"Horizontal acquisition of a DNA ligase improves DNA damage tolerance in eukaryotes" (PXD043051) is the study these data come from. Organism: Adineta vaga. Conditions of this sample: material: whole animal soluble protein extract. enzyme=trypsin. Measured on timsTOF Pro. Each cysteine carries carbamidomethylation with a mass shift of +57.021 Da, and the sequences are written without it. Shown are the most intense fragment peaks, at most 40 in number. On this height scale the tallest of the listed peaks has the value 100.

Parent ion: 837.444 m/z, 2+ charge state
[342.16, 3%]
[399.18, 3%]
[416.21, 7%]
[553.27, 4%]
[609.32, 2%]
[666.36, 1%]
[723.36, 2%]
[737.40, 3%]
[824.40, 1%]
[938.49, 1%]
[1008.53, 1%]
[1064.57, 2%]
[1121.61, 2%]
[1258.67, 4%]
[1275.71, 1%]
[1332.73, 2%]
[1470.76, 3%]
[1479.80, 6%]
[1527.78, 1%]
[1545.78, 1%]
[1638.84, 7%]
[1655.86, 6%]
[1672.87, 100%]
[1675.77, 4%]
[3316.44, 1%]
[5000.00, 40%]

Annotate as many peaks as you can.
416.21 [y(4)], 553.27 [y(5)], 666.36 [y(6)], 737.40 [y(7)], 1275.71 [y(12)], 1332.73 [y(13)], 1479.80 [y(14)], 342.16 [b(3)], 399.18 [b(4)], 609.32 [b(6)], 723.36 [b(7)], 824.40 [b(8)], 1008.53 [b(10)], 1121.61 [b(11)], 1258.67 [b(12)], 1470.76 [b(14)], 1527.78 [b(15)]

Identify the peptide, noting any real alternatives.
{"GHFGPINTIAIHPDGK": "99%"}

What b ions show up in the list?
b3, b4, b6, b7, b8, b10, b11, b12, b14 and b15.

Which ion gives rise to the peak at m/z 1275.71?
m/z 1275.71 is labelled y(12), which refers to the last 12 residues (PINTIAIHPDGK), charge 1+.